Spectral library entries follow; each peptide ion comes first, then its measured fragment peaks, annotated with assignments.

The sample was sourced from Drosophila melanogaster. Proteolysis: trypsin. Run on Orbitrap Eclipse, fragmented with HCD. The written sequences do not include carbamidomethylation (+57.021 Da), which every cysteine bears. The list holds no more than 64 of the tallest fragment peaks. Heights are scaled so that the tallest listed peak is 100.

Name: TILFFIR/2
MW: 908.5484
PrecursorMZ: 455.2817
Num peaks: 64
101.071 6
110.071 2
113.060 2
116.071 2
120.081 9 imm. F
129.102 33
131.070 2
133.086 5
136.076 19
142.123 4
143.118 4
147.113 2
158.092 2 y1-NH3
169.134 4
175.119 15 y1
183.113 2
185.165 3
187.144 100 a2
197.128 2 b2-H2O
199.180 4 internal IL-CO
201.123 12
209.128 7
215.114 2
215.139 20 b2
223.144 4
227.139 2
227.175 2 internal IL
228.171 2
229.118 6
229.143 3
232.141 3
233.165 8 internal LF-CO
242.186 2
245.077 2
249.160 8
261.160 9 internal LF
271.177 5 y2-NH3
275.208 5
288.204 3 y2
295.145 3 internal FF
345.224 7
370.209 5
388.219 9
388.292 2
408.140 3
408.228 6 internal LFF
418.245 5 y3-NH3
435.272 13 y3
437.263 2
458.308 10
468.261 2
485.273 3
559.315 2
582.340 30 y4
586.404 4
622.860 2
623.362 3
632.361 6
672.897 2
678.398 3 y5-NH3
695.423 84 y5
749.464 3
795.424 6
808.507 2 y6
Confidence in the match: secure

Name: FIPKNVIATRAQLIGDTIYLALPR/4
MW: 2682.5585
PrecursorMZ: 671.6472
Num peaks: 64
171.137 5
175.118 7 y1
185.128 5 internal IA
185.165 4
198.123 11
199.132 16
226.154 11 internal PK
227.200 7
228.134 4
233.164 19 a2
240.133 4
249.159 19 internal IY-CO
255.145 11 y2-NH3
256.093 4
261.160 8 b2
272.172 14 y2
277.154 10 internal IY
285.155 12
313.187 4 internal AQL
348.190 3 internal YLA
366.722 4 y6++
385.255 22 y3
439.266 4 y4-NH3
456.292 94 y4
528.327 3
540.812 4
552.349 6 y5-NH3
569.376 66 y5
596.861 12
613.684 6 b17+++
653.402 7
726.936 13 b13++
732.439 100 y6
739.424 14
742.451 4
767.948 6
768.427 4
775.679 4
780.945 14
781.445 17
783.478 11 b14++
789.951 25
811.988 4 b15++
827.839 4
837.486 12
845.525 5 y7
846.496 14
869.500 9 b16++
870.005 15 b16++ isotope
911.021 20 b17-H2O++
920.026 30 b17++
928.026 10 y17-NH3++
967.560 8 b9-NH3
968.075 4
976.569 8 b18++
977.071 11 b18++ isotope
1037.549 8
1058.601 8
1108.589 14
1112.601 5
1118.616 6 y10
1221.669 7
1305.808 4
1692.972 4
Confidence in the match: secure